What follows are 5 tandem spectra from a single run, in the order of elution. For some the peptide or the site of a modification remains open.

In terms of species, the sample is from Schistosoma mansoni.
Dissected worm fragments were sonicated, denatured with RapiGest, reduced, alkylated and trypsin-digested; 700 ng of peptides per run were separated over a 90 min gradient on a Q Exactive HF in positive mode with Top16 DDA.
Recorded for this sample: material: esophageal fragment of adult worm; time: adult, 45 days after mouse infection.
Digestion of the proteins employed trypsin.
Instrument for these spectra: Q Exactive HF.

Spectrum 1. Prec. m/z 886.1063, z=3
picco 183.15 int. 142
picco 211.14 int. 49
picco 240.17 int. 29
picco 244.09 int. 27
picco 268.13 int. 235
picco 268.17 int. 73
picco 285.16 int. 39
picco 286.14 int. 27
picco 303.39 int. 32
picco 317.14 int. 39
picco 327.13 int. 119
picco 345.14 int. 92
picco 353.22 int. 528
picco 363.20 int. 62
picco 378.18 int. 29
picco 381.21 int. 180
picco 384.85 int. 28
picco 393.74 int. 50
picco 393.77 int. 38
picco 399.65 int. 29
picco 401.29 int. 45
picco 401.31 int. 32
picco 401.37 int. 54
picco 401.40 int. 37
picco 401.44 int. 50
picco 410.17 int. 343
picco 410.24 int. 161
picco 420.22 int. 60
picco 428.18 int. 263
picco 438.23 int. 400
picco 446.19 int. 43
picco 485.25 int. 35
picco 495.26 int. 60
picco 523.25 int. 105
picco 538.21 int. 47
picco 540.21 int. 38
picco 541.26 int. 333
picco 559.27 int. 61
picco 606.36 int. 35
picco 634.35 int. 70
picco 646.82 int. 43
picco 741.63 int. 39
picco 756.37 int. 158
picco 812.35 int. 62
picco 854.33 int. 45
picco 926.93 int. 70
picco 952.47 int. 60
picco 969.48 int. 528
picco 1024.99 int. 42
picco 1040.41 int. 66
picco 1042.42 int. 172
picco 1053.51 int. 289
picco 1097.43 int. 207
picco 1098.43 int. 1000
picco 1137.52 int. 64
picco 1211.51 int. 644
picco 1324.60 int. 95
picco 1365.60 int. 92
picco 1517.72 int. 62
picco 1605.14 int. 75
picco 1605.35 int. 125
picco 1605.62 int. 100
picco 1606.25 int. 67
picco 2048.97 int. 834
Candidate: GIP(+15.99)GPLGPVGEVGQP(+15.99)GQDGRP(+15.99)GPQGER, probability 0.20; or GIPGP(+15.99)LGPVGEVGQP(+15.99)GQDGRP(+15.99)GPQGER, probability 0.15; or something unlisted, probability 0.65
Positional isomers that this scan does not fully resolve.
Labelled peaks (best match):
P(+15.99)GP internal: 268.13
GPL internal: 268.17
VGQ internal: 285.16
VGE internal: 286.14
IP(+15.99)GP internal: 381.21
a5: 410.24
b5-H2O: 420.22
b5: 438.23
y9++: 485.25
y7: 756.37
y18++: 926.93
y9-NH3: 952.47
y9: 969.48
y20++: 1024.99
y21++: 1053.51
y13-NH3: 1365.60
y20: 2048.97

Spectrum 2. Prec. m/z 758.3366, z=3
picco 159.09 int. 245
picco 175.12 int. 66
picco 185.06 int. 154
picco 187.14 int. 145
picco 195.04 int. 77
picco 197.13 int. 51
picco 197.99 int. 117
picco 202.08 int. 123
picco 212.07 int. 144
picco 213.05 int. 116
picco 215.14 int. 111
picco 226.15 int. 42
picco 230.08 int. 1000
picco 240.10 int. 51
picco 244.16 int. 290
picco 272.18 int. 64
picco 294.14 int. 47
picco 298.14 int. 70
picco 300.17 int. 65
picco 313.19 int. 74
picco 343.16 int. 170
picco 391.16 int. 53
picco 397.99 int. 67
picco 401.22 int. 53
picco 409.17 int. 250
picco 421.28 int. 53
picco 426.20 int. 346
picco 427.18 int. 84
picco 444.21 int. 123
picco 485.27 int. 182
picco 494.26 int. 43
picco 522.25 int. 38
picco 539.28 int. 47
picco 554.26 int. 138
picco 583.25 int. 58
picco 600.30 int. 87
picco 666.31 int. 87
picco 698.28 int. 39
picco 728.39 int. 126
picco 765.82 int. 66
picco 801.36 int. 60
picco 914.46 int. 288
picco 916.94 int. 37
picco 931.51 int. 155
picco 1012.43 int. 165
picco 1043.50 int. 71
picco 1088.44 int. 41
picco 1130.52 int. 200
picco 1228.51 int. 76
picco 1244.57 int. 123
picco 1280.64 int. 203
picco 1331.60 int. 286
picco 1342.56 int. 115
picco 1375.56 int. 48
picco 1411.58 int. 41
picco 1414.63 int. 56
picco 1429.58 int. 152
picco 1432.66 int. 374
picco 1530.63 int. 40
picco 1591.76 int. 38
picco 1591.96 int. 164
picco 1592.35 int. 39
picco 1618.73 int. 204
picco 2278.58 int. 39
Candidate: DNLTLWTSNSEGEKDTAS(+79.97)PK, probability 0.98
Labelled peaks:
imm(W): 159.09
LT-CO internal: 187.14
LT-H2O internal: 197.13
a2: 202.08
b2-H2O: 212.07
b2-NH3: 213.05
LT internal: 215.14
y2-H2O: 226.15
b2: 230.08
y2: 244.16
LW-CO internal: 272.18
LW internal: 300.17
y3-H3PO4: 313.19
b3: 343.16
TLW internal: 401.22
b4-H2O: 426.20
b4-NH3: 427.18
b4: 444.21
y5-H3PO4: 485.27
y10-H3PO4++: 522.25
b5-H2O: 539.28
y5: 583.25
y6-H3PO4: 600.30
y13-H3PO4++: 666.31
y6: 698.28
y7-H3PO4: 728.39
y14++: 765.82
y9-H3PO4: 914.46
y17-H3PO4++: 916.94
y9: 1012.43
y10-H3PO4: 1043.50
y11-H3PO4: 1130.52
y11: 1228.51
y12-H3PO4: 1244.57
y13-H3PO4: 1331.60
y13-H2O: 1411.58
y13: 1429.58
y14-H3PO4: 1432.66
y14: 1530.63
y15-H3PO4: 1618.73

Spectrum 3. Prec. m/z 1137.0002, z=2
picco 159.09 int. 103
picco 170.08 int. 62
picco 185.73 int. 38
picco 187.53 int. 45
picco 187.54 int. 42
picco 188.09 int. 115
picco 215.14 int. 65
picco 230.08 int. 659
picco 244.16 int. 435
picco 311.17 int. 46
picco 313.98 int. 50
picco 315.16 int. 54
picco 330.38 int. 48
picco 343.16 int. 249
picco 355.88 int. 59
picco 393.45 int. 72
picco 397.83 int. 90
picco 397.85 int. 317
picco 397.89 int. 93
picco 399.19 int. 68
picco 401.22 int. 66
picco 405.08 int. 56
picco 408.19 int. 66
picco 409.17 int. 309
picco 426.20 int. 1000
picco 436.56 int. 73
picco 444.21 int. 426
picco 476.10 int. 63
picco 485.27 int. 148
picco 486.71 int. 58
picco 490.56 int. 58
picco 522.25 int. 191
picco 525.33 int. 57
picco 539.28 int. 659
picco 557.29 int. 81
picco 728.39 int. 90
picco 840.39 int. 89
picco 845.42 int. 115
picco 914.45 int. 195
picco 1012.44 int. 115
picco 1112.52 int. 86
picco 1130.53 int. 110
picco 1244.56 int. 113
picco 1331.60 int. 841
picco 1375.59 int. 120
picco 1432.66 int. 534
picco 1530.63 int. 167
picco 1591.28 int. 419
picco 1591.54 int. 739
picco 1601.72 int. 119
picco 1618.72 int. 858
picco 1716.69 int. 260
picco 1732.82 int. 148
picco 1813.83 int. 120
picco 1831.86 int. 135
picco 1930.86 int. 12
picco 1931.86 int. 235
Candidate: DNLTLWTSNSEGEKDTAS(+79.97)PK, probability 0.95
Labelled peaks:
imm(W): 159.09
LT internal: 215.14
b2: 230.08
y2: 244.16
a3: 315.16
b3: 343.16
TLW internal: 401.22
b4-H2O: 426.20
b4: 444.21
y5-H3PO4: 485.27
y10-H3PO4++: 522.25
b5-H2O: 539.28
b5: 557.29
y7-H3PO4: 728.39
y9-H3PO4: 914.45
y9: 1012.44
y11-H3PO4: 1130.53
y13-H3PO4: 1331.60
y14-H3PO4: 1432.66
y14: 1530.63
y15-H3PO4: 1618.72
y15: 1716.69
y17: 1930.86
b18-H3PO4: 1931.86

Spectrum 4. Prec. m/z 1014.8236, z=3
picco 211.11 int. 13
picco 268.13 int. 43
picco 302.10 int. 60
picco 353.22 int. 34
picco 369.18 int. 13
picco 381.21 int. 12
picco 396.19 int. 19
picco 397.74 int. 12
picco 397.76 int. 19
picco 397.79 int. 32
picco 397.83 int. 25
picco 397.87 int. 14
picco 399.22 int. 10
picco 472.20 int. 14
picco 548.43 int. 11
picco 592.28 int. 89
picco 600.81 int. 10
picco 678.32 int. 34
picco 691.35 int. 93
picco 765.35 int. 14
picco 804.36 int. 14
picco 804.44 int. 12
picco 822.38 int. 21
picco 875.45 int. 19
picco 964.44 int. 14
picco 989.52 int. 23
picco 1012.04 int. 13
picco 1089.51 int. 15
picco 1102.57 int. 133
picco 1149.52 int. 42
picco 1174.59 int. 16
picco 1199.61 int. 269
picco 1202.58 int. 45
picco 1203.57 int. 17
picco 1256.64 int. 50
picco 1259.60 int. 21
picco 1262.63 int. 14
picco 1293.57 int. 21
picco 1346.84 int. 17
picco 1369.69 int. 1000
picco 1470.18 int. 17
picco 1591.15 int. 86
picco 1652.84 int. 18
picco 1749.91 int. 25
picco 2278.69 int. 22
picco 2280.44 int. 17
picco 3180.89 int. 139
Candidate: DGELGPP(+15.99)GPQGQSGPP(+15.99)GLP(+15.99)GPP(+15.99)GQIVSMQAR, probability 0.35; or something unlisted, probability 0.65
Labelled peaks:
PP(+15.99) internal: 211.11
GPP(+15.99) internal: 268.13
b3: 302.10
LGPP(+15.99) internal: 381.21
P(+15.99)GPQ internal: 396.19
b5: 472.20
y5: 592.28
y6: 691.35
y7: 804.44
y17++: 875.45
b10: 964.44
y9: 989.52
y10: 1102.57
b12: 1149.52
y11: 1199.61
y12: 1256.64
b14: 1293.57
y13: 1369.69
y16: 1652.84
y17: 1749.91

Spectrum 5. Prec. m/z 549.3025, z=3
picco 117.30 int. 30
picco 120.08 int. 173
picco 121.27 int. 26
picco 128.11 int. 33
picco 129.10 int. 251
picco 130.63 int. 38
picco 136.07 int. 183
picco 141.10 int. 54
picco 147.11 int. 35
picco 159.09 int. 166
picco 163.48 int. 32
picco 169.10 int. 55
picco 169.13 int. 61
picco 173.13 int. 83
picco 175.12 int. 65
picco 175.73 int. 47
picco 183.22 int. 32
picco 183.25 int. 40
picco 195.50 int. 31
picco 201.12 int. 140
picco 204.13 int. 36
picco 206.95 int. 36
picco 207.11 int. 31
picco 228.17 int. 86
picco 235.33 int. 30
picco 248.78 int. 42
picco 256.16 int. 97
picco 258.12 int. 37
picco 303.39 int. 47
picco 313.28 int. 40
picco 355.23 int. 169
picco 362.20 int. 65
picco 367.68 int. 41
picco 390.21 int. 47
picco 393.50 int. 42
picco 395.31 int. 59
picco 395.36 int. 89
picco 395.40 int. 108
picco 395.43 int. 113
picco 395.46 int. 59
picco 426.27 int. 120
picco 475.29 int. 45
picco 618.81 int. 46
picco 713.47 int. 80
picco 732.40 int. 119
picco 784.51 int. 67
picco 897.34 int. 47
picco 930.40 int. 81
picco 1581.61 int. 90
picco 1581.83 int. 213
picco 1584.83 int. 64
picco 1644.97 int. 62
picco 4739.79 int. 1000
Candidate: (+57.02)-VVVAYEPVWAIGTGK, probability 0.75; or something unlisted, probability 0.25
Labelled peaks:
a1: 129.10
imm(Y): 136.07
y1: 147.11
imm(W): 159.09
y2: 204.13
a2: 228.17
b2: 256.16
b3: 355.23
y4: 362.20
b4: 426.27
y5: 475.29
y7: 732.40